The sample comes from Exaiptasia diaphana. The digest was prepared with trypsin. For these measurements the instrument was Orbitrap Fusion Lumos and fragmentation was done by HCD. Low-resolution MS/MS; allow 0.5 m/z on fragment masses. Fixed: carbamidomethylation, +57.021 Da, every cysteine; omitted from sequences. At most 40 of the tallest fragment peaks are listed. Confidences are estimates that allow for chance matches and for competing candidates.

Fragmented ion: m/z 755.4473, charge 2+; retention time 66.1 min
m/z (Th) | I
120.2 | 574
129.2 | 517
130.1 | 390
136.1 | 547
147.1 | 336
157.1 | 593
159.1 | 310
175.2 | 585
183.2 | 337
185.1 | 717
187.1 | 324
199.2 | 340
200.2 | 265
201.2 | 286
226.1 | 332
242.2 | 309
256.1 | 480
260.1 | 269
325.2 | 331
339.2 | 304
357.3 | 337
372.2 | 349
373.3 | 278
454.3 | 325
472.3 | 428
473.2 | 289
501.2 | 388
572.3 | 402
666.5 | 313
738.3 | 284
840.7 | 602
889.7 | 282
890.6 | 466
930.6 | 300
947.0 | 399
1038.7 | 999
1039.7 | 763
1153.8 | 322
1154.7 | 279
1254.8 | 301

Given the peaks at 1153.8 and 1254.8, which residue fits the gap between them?
Taking the difference yields 101.0, in agreement with threonine (T), residue mass 101.0.

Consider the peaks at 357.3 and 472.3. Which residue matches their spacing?
That is a gap of 115.0, so it matches aspartate (D) (residue mass 115.0).

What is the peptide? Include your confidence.
SPATDPLTLQLLLK
Conf.: near certain

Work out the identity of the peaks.
y1 at 147.1, y2 at 260.1, y9 at 1038.7, y10 at 1153.8, y11 at 1254.8, b2 at 185.1, b3 at 256.1, b4 at 357.3, b5 at 472.3, y1-H2O at 129.2, y2-H2O at 242.2, b4-H2O at 339.2, b5-H2O at 454.3, a2 at 157.1, y9 isotope at 1039.7, y10 isotope at 1154.7

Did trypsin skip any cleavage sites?
No site was missed.

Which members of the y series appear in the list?
y1, y2, y9, y10 and y11.

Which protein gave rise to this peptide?
Poly [ADP-ribose] polymerase (A0A913YTP7), residues 1351 to 1364.

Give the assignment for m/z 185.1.
m/z 185.1 is labelled b2, which refers to the first 2 residues (SP), charge 1+.